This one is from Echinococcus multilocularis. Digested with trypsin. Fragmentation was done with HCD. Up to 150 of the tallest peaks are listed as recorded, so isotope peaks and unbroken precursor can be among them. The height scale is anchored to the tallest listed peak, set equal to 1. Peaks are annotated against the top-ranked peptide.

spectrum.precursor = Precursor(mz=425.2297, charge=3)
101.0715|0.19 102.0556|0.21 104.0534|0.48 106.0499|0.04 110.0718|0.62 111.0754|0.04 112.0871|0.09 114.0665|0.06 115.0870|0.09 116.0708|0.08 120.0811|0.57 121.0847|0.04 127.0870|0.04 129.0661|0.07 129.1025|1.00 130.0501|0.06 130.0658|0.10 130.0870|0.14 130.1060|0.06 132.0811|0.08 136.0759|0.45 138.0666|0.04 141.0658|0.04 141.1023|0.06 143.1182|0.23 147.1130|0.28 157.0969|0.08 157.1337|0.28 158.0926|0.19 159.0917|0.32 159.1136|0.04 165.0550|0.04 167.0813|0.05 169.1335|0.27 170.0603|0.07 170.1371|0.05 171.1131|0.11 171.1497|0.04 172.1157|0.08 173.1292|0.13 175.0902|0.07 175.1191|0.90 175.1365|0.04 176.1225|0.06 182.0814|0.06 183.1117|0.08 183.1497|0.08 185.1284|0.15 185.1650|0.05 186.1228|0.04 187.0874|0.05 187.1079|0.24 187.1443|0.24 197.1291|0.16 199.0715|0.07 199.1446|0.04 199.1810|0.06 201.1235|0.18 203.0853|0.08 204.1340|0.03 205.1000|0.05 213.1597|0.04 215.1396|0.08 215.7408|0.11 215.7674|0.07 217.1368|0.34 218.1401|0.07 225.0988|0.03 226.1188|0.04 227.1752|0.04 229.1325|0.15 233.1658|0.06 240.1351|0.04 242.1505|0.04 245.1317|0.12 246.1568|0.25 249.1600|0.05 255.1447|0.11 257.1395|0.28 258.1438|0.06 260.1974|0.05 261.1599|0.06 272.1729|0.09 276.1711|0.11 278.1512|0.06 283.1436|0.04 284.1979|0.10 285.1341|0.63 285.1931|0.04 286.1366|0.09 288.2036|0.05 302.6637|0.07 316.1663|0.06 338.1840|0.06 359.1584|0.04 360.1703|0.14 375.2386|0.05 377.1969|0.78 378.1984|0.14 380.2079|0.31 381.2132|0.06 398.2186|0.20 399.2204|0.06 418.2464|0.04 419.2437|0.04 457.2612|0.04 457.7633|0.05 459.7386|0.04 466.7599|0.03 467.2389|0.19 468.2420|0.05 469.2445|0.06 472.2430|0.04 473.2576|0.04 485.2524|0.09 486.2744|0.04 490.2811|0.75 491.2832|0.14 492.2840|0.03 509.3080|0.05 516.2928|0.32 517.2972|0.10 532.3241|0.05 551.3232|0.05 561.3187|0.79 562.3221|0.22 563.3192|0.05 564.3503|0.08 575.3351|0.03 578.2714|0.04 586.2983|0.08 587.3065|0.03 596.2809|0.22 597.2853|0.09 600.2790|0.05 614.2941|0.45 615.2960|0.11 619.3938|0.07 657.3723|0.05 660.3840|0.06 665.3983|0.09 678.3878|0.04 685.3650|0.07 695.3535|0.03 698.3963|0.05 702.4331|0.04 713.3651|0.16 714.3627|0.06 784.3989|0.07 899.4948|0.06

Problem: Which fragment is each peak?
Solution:
- y1, 175.1191
- y5, 561.3187
- y3, 377.1969
- y4, 490.2811
- b2, 285.1341
- imm. H, 110.0718
- imm. F, 120.0811
- imm. M, 104.0534
- b5, 614.2941
- internal LM-CO, 217.1368
- b3-H2O, 380.2079
- a2, 257.1395
- internal AL-CO, 157.1337
- y2, 246.1568
- internal VA-CO, 143.1182
- b5-H2O, 596.2809
- y5 M+1, 562.3221
- imm. E, 102.0556
- b3, 398.2186
- b4-H2O, 467.2389
- y1-NH3, 158.0926
- internal LS, 201.1235
- b6, 713.3651
- internal AL, 185.1284
- y2-NH3, 229.1325
- y4 M+1, 491.2832
- y3-NH3, 360.1703
- y3 M+1, 378.1984
- internal LS-CO, 173.1292
- internal LM, 245.1317
- b5 M+1, 615.2960
- internal VA, 171.1131
- internal VAL, 284.1979
- imm. R-NH3, 112.0871
- b4, 485.2524
- b2 M+1, 286.1366
- b5-H2O M+1, 597.2853
- a5, 586.2983
- internal MA, 203.0853
- internal LS-H2O, 183.1117
- a6, 685.3650
- b7, 784.3989
- internal MA-CO, 175.0902
- internal LM-CO M+1, 218.1401
- b3-H2O M+1, 381.2132
- y6, 660.3840
- y1 M+1, 176.1225
- internal FL, 261.1599
- b6 M+1, 714.3627
- a2 M+1, 258.1438
- b3 M+1, 399.2204
- internal FL-CO, 233.1658
- b4-H2O M+1, 468.2420
- imm. H M+1, 111.0754
- y4-NH3, 473.2576
- imm. F M+1, 121.0847
- y9-H2O^2, 486.2744
- y4 M+2, 492.2840
- a5 M+1, 587.3065
- b6-H2O, 695.3535

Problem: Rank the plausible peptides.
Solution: HFLSEVALMAR (99%)

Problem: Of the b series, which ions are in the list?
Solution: b2, b3, b4, b5, b6 and b7.

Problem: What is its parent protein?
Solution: N-acyl-aliphatic-L-amino acid amidohydrolase (A0A068YAL0), residues 421 to 431.

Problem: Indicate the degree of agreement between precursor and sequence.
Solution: A theoretical m/z of 425.2289 puts the error at +1.9 ppm.

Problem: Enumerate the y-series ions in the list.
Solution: y1, y2, y3, y4, y5 and y6.